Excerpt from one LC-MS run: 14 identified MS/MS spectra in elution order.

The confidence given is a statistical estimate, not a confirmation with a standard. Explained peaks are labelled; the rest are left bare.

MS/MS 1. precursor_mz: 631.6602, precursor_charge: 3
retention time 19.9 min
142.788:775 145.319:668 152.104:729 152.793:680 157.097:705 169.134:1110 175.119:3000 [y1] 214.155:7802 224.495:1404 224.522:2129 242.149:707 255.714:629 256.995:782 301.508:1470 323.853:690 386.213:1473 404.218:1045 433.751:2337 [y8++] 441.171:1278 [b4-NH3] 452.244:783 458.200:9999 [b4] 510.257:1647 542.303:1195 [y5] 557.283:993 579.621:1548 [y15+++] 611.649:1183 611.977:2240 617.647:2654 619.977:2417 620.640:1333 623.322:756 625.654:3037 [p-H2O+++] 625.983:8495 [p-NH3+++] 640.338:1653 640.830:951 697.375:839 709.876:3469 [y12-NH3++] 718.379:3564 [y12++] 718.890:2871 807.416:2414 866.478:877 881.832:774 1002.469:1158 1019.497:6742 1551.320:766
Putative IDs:
1. RGEDHRFEAPRPAAQR (90%)
PTMs: none | Bonds covered: 5 of 15 | Protein match: GTPase Obg (obgE, A0ABY6I544)

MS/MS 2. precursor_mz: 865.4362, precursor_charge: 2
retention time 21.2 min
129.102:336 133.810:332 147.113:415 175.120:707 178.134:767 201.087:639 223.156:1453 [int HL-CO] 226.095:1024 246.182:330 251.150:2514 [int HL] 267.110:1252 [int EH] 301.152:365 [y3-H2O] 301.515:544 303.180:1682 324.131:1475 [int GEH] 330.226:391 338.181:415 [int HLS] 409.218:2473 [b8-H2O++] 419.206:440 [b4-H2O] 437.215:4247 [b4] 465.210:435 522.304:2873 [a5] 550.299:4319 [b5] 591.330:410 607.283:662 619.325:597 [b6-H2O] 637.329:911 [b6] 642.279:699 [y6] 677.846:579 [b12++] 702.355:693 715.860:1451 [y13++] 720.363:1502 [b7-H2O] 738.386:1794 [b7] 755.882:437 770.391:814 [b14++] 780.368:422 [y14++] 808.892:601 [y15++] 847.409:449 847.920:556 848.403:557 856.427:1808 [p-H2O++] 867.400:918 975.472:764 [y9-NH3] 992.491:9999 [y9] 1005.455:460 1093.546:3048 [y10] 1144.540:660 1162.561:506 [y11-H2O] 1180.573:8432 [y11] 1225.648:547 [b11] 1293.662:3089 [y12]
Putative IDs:
1. IGEHLSTPPRHEGQTA (99%)
PTMs: none | Bonds covered: 11 of 15 | Protein match: Roadblock/LC7 domain-containing protein (OGH68_12045, A0ABY6I7D1)

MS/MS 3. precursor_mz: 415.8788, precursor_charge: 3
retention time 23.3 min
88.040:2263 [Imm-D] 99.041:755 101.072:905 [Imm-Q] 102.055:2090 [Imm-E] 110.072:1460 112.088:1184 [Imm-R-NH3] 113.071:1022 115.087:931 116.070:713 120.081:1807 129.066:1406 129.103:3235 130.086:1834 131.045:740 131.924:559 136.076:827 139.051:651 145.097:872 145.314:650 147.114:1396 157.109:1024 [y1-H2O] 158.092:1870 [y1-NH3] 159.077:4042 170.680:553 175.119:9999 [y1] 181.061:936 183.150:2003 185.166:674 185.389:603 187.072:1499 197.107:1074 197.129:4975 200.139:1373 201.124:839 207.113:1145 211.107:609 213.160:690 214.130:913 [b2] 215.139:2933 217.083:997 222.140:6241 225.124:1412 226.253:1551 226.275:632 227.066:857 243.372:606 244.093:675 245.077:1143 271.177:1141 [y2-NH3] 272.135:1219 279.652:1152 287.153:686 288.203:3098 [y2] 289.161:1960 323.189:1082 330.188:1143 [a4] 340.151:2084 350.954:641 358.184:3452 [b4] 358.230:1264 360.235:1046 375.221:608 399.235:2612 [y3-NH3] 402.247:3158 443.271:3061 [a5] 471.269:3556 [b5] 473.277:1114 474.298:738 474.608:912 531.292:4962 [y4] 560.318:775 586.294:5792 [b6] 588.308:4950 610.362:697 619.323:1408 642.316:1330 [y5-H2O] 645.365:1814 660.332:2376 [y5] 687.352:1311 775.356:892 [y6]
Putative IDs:
1. GRSGLDEDQLR (99%)
PTMs: none | Bonds covered: 7 of 10

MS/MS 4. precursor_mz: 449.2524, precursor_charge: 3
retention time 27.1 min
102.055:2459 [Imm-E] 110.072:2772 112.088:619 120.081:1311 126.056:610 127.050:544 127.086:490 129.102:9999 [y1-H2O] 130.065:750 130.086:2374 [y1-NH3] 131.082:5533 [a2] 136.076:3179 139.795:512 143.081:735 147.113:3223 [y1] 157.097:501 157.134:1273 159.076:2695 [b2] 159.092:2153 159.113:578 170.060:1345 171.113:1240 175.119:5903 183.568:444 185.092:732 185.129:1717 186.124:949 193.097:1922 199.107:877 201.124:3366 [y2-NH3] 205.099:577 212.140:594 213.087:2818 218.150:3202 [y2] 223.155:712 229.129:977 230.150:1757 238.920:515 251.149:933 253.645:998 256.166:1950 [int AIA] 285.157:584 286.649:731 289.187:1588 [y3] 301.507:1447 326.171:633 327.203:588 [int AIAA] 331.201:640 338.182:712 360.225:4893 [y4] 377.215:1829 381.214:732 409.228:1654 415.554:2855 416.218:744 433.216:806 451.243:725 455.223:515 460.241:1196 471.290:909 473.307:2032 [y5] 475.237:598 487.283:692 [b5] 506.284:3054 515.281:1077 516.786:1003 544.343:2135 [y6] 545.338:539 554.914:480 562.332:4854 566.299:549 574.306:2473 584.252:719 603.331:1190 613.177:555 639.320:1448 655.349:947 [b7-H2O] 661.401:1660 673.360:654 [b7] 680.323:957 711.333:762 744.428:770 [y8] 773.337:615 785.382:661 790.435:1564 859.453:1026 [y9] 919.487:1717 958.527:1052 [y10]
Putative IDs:
1. SATKVDAEAIAAAK (99%)
PTMs: none | Bonds covered: 11 of 13 | Protein match: D-3-phosphoglycerate dehydrogenase (serA, A0ABY6IC59)

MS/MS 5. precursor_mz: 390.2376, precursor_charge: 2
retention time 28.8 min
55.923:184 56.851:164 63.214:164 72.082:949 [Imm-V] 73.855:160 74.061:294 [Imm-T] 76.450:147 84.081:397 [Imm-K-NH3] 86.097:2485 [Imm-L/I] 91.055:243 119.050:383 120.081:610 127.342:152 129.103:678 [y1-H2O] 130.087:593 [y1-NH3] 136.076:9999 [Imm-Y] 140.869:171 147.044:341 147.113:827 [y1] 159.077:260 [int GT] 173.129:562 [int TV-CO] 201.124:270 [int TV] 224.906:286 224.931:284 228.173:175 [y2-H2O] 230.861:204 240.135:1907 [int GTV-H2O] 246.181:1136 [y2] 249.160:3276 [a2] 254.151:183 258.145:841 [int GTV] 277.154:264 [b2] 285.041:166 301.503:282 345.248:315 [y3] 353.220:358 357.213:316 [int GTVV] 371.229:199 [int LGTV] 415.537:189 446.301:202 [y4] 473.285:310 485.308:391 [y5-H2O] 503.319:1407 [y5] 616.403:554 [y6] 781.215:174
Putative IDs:
1. YLGTVVK (99%)
PTMs: none | Bonds covered: 6 of 6 | Protein match: Polyribonucleotide nucleotidyltransferase (pnp, A0ABY6IDH1)

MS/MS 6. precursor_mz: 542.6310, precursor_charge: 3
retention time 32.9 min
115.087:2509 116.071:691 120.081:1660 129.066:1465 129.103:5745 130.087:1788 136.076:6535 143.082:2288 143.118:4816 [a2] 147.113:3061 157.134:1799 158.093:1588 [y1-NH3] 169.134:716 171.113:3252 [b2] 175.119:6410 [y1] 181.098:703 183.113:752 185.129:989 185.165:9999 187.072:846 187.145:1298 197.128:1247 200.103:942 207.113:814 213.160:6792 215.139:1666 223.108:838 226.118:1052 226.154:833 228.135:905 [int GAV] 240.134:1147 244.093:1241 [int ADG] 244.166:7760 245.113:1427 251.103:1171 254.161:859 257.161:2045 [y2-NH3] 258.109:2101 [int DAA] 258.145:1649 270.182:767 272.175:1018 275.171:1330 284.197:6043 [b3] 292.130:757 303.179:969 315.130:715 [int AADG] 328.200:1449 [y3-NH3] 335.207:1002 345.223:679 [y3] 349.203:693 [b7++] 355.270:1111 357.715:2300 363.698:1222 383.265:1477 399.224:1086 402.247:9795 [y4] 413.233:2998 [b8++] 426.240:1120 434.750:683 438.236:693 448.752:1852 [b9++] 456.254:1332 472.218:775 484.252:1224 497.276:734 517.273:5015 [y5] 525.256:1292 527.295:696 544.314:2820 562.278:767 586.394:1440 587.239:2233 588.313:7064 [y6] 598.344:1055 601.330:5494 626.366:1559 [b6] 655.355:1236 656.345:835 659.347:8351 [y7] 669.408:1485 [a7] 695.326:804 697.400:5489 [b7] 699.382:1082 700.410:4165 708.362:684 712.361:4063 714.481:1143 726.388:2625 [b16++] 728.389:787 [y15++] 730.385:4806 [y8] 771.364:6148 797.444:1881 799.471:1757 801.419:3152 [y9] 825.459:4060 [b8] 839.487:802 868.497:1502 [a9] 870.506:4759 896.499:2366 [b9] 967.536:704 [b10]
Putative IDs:
1. VALRDAAQAAAADGAVR (99%)
PTMs: none | Bonds covered: 12 of 16
Likely co-fragmented peptide: ALDRAEDPRETLDYSYQK [z=4] - 147.113 is y1 | 185.129 is b2 | 275.171 is y2 | 438.236 is y3 | 456.254 is b4 | 527.295 is b5 | 771.364 is b7

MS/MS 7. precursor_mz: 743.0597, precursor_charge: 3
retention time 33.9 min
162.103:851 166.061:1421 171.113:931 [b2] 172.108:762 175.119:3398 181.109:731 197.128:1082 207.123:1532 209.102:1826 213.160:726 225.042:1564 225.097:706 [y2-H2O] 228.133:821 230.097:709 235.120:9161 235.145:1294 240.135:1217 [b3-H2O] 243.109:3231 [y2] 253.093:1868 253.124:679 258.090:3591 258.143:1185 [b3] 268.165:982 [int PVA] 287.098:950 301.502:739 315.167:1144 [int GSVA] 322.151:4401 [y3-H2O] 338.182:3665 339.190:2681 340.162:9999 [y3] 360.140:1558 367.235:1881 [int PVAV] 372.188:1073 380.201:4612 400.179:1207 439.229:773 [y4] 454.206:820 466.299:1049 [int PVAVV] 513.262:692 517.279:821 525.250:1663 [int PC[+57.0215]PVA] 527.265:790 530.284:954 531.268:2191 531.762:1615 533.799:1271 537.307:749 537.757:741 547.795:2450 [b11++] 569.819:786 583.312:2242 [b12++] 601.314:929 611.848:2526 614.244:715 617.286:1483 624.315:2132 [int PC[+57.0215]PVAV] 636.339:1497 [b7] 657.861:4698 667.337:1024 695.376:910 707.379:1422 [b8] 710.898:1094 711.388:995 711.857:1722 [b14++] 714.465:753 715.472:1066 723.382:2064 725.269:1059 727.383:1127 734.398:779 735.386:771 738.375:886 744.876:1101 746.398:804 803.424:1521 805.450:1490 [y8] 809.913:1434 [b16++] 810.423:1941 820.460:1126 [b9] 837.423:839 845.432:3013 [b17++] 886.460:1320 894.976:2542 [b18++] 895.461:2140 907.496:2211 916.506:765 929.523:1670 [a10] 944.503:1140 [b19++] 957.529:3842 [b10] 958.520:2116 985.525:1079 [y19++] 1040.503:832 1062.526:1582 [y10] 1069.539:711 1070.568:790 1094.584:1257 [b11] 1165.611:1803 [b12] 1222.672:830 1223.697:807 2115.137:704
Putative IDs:
1. IGSVAHAALHHAPC[+57.0215]PVAVVPHS (99%)
PTMs: carbamidomethylation on C14 | Bonds covered: 14 of 21

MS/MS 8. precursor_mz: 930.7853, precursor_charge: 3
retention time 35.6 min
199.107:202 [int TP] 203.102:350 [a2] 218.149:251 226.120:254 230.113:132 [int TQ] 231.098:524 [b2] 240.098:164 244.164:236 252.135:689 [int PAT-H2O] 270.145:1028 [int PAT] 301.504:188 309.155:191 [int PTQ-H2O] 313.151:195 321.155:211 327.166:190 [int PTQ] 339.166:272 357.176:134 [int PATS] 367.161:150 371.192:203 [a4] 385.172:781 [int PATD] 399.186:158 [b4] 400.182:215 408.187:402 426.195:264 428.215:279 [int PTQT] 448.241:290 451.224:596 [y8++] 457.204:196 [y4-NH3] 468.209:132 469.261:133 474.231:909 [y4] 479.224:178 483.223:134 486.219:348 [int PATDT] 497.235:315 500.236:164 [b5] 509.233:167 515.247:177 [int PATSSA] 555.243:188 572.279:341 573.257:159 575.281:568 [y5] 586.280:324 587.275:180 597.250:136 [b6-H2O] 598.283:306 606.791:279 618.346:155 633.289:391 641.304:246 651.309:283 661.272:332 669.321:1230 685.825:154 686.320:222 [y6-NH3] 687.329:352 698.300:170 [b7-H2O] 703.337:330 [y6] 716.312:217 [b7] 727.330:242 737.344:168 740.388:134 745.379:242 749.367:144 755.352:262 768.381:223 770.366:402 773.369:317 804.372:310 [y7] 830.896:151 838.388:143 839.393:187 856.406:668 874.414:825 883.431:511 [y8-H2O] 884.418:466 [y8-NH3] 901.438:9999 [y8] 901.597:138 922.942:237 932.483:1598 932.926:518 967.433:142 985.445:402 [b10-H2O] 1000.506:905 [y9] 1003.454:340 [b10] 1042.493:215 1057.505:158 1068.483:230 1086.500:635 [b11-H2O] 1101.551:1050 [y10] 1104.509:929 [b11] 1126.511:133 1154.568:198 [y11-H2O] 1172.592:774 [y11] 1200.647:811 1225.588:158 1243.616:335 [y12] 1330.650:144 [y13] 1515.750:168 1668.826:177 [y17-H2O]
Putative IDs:
1. TEPATDTSSLTPATSSAATVPTQTPSDR (99%)
PTMs: none | Bonds covered: 16 of 27
Likely co-fragmented peptide: VTYC[+57.0215]HPEVASVGITEAK [z=2] - 218.149 is y2 | 448.241 is y4 | 618.346 is y6 | 661.272 is b5 | 1200.647 is y12

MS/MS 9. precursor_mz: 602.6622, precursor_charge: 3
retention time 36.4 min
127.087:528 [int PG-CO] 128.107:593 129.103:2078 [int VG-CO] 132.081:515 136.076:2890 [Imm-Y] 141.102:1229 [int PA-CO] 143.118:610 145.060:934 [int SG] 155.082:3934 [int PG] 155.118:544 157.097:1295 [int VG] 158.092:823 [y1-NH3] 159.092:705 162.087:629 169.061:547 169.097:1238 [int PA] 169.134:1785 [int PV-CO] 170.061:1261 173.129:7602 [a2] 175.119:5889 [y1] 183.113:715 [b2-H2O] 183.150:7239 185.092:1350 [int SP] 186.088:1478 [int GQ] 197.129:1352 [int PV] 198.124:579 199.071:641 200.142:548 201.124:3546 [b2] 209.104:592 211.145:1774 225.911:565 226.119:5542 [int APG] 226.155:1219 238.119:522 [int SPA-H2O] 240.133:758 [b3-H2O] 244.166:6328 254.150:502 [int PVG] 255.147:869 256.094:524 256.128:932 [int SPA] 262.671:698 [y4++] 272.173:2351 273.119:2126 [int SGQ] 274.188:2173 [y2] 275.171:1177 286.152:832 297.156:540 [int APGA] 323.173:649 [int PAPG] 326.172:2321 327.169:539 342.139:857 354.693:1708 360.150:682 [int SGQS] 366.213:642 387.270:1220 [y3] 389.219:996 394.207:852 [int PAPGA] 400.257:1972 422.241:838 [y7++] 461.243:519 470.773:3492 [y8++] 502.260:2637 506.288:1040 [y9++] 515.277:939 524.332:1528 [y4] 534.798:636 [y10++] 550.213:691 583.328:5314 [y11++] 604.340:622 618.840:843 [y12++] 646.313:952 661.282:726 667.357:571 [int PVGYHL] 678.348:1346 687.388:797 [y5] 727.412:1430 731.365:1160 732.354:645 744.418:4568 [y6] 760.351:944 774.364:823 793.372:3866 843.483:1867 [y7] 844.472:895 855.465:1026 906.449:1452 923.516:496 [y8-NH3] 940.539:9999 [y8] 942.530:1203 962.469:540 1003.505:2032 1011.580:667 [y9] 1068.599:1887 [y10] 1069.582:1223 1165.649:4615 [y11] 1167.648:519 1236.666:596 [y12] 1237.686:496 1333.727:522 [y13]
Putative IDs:
1. LSGQSPAPGAPVGYHLVR (99%)
PTMs: none | Bonds covered: 14 of 17 | Protein match: Type VII secretion integral membrane protein EccD (eccD, A0ABY6IFT0)
Likely co-fragmented peptide: TVPIDYDGVPK [z=2] - 244.166 is y2 | 400.257 is y4 | 678.348 is y6 | 793.372 is y7 | 1003.505 is y9

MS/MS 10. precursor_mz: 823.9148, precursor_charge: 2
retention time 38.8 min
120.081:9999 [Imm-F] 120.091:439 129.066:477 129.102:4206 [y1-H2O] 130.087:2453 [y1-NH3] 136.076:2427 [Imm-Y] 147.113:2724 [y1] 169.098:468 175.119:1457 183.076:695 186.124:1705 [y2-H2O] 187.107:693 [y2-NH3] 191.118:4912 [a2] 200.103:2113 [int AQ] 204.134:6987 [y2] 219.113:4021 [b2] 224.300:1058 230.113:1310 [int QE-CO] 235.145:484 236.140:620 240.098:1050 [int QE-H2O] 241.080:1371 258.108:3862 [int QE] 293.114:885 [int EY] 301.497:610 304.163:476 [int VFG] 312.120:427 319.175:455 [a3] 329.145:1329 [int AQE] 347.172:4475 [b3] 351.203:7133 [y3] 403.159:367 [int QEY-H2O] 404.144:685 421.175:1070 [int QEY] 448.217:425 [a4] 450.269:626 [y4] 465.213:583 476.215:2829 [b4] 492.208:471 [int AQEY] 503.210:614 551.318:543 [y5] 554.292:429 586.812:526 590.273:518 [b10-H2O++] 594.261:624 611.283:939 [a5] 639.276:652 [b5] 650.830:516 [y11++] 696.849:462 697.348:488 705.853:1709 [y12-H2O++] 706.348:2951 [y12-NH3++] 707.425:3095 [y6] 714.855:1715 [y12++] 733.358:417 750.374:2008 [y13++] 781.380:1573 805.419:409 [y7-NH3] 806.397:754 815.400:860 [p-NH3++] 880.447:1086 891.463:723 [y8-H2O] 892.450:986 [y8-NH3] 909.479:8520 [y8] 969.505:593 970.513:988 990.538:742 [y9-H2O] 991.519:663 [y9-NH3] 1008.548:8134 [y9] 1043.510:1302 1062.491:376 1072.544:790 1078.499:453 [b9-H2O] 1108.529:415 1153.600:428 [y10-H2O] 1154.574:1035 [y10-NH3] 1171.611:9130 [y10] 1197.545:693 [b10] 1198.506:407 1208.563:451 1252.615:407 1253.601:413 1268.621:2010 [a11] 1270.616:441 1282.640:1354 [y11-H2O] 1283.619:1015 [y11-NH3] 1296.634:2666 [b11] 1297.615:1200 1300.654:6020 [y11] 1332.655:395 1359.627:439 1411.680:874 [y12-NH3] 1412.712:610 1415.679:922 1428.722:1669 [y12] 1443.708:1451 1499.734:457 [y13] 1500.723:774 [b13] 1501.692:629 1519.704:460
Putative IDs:
1. FAQEYVSDRTVFGK (99%)
PTMs: none | Bonds covered: 12 of 13

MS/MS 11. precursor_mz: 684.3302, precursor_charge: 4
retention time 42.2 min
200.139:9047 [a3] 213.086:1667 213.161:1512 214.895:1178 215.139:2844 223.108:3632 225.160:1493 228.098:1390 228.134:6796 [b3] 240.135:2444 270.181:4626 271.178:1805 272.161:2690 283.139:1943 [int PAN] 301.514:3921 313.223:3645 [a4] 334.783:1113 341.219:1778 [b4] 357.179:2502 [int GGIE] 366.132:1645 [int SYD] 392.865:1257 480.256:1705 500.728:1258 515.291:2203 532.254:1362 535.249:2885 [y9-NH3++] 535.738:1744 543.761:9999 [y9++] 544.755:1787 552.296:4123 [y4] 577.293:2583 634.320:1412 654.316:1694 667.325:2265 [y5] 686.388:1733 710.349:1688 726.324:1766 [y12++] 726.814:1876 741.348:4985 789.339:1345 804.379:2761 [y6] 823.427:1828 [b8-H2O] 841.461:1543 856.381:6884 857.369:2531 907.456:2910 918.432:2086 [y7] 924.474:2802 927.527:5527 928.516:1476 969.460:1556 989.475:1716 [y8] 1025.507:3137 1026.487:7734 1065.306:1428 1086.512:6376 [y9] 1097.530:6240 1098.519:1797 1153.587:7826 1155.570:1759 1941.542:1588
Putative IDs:
1. IGGIEKQDGTGNISYDPANHDFMVR (90%)
PTMs: none | Bonds covered: 9 of 24 | Protein match: 2-oxoacid:acceptor oxidoreductase subunit alpha (OGH68_21405, A0ABY6I9T6)

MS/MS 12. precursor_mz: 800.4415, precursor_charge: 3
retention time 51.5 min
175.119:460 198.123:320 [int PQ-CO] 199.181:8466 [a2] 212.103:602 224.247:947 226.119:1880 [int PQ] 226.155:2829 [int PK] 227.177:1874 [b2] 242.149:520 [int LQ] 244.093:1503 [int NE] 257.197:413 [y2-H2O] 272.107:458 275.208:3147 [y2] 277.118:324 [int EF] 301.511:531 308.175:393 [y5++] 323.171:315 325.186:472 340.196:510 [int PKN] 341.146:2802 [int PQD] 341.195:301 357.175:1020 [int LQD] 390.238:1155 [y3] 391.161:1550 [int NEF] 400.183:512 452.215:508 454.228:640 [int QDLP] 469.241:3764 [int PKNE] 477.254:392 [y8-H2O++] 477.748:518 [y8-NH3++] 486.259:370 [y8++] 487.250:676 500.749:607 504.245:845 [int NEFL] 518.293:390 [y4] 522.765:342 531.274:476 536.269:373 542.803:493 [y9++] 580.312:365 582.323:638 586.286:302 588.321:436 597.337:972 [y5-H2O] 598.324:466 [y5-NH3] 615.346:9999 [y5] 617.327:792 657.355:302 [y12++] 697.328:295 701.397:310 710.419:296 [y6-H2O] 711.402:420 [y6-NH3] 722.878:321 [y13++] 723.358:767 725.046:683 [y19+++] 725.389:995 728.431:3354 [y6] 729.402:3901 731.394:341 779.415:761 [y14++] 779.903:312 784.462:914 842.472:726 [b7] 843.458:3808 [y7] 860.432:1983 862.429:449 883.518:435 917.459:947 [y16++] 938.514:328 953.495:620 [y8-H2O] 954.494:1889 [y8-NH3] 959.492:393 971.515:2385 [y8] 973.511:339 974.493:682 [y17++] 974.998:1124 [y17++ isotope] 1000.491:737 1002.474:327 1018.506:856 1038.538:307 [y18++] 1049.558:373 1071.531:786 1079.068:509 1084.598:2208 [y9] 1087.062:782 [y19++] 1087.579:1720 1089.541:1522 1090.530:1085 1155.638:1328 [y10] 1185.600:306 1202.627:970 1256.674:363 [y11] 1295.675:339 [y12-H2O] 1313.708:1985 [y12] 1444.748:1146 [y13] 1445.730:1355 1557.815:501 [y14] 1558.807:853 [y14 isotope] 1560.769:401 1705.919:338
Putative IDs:
1. LIPKNEFLMGTALQDLPQDKK (99%)
PTMs: none | Bonds covered: 17 of 20

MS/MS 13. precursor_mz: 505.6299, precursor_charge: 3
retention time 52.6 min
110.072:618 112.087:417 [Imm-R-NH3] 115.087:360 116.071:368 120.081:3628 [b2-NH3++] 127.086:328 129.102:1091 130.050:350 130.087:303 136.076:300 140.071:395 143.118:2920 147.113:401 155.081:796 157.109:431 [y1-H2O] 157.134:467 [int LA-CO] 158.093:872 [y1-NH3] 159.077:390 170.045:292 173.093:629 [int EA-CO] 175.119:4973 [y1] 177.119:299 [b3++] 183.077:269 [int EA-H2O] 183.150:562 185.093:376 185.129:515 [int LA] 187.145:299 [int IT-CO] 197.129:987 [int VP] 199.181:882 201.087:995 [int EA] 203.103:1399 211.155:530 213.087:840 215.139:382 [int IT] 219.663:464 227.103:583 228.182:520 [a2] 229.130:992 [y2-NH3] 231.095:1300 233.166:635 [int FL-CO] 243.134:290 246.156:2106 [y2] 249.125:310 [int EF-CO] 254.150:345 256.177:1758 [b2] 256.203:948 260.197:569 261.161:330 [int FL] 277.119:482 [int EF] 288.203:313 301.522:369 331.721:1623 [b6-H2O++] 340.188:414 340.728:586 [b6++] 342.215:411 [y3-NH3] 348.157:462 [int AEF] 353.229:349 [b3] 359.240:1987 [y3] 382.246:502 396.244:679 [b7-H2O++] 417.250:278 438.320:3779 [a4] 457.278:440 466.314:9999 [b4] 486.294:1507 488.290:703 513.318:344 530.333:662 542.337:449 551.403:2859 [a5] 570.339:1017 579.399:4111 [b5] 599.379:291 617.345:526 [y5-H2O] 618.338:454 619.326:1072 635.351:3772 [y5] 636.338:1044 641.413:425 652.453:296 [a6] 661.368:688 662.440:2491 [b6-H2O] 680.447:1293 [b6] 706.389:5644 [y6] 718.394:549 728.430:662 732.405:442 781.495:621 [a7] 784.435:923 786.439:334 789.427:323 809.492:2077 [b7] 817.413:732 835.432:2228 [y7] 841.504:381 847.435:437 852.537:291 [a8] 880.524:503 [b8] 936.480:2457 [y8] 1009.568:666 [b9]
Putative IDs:
1. RVPIITEAEFLAR (99%)
PTMs: none | Bonds covered: 11 of 12 | Protein match: Rne/Rng family ribonuclease (OGH68_11815, A0ABY6I5J3)

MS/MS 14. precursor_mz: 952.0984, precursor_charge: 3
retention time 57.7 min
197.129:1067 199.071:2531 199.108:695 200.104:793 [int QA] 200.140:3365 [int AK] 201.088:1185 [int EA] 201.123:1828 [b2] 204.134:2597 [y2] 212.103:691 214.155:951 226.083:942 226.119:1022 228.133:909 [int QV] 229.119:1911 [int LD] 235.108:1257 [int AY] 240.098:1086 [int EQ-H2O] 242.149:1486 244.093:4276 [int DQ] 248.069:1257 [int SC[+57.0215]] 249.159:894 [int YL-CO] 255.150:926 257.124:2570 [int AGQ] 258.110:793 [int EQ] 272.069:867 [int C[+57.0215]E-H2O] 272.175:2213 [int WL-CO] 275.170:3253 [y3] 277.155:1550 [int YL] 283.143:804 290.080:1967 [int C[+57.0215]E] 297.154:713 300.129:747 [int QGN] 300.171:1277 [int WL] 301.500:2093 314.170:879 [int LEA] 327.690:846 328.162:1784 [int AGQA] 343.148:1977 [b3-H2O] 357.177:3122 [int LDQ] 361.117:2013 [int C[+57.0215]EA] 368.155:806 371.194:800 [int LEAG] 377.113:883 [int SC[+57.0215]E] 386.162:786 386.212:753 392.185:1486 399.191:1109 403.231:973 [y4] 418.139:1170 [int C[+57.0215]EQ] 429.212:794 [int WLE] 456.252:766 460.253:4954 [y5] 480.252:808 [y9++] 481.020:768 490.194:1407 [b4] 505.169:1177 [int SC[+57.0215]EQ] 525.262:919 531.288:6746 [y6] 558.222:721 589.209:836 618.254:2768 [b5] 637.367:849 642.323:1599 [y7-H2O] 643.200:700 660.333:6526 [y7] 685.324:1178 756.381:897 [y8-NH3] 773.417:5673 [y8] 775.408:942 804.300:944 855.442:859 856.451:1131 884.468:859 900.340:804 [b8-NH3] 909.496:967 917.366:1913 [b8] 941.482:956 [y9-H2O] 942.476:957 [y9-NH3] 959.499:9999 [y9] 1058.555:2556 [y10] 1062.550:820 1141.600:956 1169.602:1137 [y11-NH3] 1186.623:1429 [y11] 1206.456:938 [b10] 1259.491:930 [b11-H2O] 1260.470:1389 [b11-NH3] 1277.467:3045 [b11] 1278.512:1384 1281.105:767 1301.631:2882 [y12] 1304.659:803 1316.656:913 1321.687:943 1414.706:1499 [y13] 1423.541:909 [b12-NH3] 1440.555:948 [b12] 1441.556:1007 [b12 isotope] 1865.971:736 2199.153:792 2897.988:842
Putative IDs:
1. ISC[+57.0215]EQGNQC[+57.0215]EAYLDQVWLEAGQAKG (99%)
PTMs: carbamidomethylation on C3 and carbamidomethylation on C9 | Bonds covered: 18 of 24

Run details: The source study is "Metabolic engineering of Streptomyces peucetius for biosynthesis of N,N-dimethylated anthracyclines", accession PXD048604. The sample material stems from Streptomyces peucetius subsp. caesius. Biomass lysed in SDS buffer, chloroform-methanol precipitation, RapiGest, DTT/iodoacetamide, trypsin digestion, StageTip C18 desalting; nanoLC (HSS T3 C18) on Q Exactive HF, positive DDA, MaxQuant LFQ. The enzyme used for digestion was trypsin. Instrument and fragmentation method: Q Exactive HF, HCD.